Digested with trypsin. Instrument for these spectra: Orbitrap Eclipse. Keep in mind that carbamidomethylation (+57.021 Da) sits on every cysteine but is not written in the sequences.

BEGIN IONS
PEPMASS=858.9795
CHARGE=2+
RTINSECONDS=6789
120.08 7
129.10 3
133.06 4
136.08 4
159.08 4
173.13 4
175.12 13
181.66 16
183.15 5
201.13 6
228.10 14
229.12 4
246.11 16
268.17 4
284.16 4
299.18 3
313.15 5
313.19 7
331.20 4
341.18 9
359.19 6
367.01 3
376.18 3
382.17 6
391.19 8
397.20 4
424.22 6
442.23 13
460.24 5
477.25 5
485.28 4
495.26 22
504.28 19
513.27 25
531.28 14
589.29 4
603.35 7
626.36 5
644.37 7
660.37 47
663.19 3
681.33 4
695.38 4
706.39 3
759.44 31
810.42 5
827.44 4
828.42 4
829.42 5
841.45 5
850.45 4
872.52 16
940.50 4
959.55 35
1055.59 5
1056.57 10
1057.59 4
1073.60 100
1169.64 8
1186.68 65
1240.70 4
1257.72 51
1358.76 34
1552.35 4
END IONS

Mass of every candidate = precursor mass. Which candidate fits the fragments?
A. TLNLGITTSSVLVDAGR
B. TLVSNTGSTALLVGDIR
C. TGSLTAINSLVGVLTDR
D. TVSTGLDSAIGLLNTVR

C, namely TGSLTAINSLVGVLTDR.

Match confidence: high, 99%
Peak identities: 175.12 is y1 +R, 391.19 is y3 +TD, 504.28 is y4 +L, 603.35 is y5 +V, 660.37 is y6 +G, 759.44 is y7 +V, 872.52 is y8 +L, 959.55 is y9 +S, 1073.60 is y10 +N, 1186.68 is y11 +I, 1257.72 is y12 +A, 1358.76 is y13 +T, 159.08 is b2 +TG, 246.11 is b3 +S, 359.19 is b4 +L, 460.24 is b5 +T, 531.28 is b6 +A, 644.37 is b7 +I, 1057.59 is b11, 1055.59 is y10-H2O, 1056.57 is y10-NH3, 1169.64 is y11-NH3, 1240.70 is y12-NH3, 228.10 is b3-H2O, 341.18 is b4-H2O, 442.23 is b5-H2O, 513.27 is b6-H2O, 626.36 is b7-H2O, 940.50 is b10-H2O, 331.20 is a4, 173.13 is int SL-CO, 201.13 is int SL